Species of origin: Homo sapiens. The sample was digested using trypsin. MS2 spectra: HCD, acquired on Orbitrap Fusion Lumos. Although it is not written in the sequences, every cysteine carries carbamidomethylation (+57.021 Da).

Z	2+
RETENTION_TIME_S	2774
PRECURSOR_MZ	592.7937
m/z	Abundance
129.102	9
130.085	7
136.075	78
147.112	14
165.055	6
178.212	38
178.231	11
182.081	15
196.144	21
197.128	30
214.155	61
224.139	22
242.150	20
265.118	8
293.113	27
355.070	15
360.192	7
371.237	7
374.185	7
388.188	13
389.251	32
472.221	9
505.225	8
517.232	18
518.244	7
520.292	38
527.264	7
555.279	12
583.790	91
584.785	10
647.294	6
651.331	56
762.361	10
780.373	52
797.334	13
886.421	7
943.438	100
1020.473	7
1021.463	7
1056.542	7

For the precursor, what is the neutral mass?
1183.573 Da = 2 × (m/z − 1.00728).

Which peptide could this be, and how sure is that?
1) QLYEMMK[GG]K	0.99

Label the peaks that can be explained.
147.112 y1
389.251 y2
520.292 y3
651.331 y4
780.373 y5
943.438 y6
472.221 y6^2
242.150 b2
129.102 y1-H2O
130.085 y1-NH3
762.361 y5-H2O
224.139 b2-H2O
388.188 b3-NH3
517.232 b4-NH3
1020.473 b7-H2O
214.155 a2
583.790 prec-H2O^2
265.118 int(YE-CO)
293.113 int(YE)
374.185 int(MK[GG])
505.225 int(MMK[GG])
136.075 imm. Y

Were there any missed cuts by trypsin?
It has none.